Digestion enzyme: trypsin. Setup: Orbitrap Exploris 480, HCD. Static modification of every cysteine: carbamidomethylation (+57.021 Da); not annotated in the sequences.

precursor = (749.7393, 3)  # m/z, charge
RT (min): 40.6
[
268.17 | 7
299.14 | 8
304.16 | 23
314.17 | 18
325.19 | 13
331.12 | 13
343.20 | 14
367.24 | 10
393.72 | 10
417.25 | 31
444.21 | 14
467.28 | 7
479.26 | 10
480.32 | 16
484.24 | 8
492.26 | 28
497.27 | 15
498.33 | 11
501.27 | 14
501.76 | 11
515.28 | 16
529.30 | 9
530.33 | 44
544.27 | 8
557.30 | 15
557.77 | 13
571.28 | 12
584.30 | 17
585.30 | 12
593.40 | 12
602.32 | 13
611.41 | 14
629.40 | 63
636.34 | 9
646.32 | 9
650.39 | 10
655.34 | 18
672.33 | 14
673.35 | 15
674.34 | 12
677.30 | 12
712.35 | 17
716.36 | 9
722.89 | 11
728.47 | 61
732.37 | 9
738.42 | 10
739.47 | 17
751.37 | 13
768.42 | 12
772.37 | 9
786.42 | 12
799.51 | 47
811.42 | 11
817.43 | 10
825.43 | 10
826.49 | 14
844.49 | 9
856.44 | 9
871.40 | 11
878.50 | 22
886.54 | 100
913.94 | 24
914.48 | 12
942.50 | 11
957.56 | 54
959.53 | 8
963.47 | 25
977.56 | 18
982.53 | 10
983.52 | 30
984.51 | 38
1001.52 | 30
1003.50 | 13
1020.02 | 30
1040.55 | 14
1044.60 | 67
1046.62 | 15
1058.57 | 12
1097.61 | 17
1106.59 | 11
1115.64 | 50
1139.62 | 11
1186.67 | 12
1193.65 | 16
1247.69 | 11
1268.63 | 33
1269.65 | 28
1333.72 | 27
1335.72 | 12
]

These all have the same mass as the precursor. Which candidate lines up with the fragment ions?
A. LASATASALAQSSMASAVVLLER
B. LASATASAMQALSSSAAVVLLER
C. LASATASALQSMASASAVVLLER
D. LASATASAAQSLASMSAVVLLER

LASATASALQSMASASAVVLLER, option C.

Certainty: secure, 99%
Identified fragments: y2 +ER = 304.16; y3 +L = 417.25; y4 +L = 530.33; y5 +V = 629.40; y6 +V = 728.47; y7 +A = 799.51; y8 +S = 886.54; y9 +A = 957.56; y10 +S = 1044.60; y11 +A = 1115.64; y13 +SM = 1333.72; b4 = 343.20; b6 +TA = 515.28; b7 +S = 602.32; b8 +A = 673.35; b9 +L = 786.42; b10 +Q = 914.48; b11 +S = 1001.52; y22-H2O++ = 1058.57; b4-H2O = 325.19; b6-H2O = 497.27; b7-H2O = 584.30; b8-H2O = 655.34; b9-H2O = 768.42; b11-H2O = 983.52; b11-NH3 = 984.51